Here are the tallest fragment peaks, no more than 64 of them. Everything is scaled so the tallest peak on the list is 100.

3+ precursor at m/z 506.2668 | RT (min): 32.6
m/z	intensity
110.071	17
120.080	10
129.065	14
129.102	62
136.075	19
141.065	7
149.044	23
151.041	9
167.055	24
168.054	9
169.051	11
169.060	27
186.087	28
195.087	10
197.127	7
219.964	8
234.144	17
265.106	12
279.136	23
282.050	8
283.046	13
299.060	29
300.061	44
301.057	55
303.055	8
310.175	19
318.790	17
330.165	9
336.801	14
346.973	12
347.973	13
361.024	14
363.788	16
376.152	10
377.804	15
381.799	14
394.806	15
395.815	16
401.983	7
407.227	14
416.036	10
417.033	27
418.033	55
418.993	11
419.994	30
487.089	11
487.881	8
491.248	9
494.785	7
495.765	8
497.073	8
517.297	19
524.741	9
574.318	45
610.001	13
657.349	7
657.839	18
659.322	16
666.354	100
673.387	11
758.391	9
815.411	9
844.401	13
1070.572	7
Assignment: GQPRQYNVGPSVSK
Confidence: high, 90%
Not ruled out: none
Theoretical neutral mass: 1515.7794 Da | Mass error: -0.5 ppm | Protein match: Fibronectin (FN1, P02751) | Organism: Homo sapiens
Annotation: 129.102 [y1-H2O] | 136.075 [imm Y] | 169.060 [b2-NH3] | 186.087 [b2] | 234.144 [y2] | 517.297 [y5] | 574.318 [y6] | 657.349 [y12-H2O 2+] | 657.839 [y12-NH3 2+] | 659.322 [internal PRQYN] | 666.354 [y12 2+] | 673.387 [y7] | 758.391 [internal PRQYNV] | 844.401 [b7]

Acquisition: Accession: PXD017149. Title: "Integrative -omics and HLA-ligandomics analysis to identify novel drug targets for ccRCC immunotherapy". Taxon: Homo sapiens. Undigested sample; no protease applied. MS instrument: LTQ Orbitrap | fragmentation: HCD.